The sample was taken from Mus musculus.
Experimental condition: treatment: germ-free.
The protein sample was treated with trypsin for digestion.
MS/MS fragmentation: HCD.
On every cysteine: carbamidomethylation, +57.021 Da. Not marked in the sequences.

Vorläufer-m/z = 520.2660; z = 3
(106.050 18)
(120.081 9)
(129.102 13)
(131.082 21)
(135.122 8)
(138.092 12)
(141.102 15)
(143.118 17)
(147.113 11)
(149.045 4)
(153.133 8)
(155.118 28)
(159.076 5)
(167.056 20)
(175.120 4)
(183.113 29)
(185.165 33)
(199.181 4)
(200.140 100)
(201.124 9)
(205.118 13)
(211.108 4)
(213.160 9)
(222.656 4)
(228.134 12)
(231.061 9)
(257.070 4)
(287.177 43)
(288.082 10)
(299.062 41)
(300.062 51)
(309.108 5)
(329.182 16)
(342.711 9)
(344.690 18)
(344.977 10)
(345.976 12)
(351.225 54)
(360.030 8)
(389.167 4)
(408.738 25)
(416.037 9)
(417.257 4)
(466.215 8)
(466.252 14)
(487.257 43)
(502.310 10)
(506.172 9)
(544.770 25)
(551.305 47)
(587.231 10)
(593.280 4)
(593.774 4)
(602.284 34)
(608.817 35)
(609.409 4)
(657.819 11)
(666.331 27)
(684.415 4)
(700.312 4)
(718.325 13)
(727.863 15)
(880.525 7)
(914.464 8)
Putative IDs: {"NLDDGIDDERLRK": "secure"}
Modifications: none
Formula: C63H107N21O25
Intensity explained: 36%
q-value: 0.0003
Stretches of unproven order: N1-L2, G5-I6, E9-R12
Identified fragments: y1-H2O at 129.10, y1 at 147.11, a2 at 200.14, b2-NH3 at 211.11, b2 at 228.13, int(DDG) at 288.08, y5-NH3^2+ at 342.71, y5^2+ at 351.23, y6^2+ at 408.74, y7^2+ at 466.25, y9^2+ at 551.31, y10^2+ at 608.82, y11-NH3^2+ at 657.82, y11^2+ at 666.33, y5-NH3 at 684.42, y7-NH3 at 914.46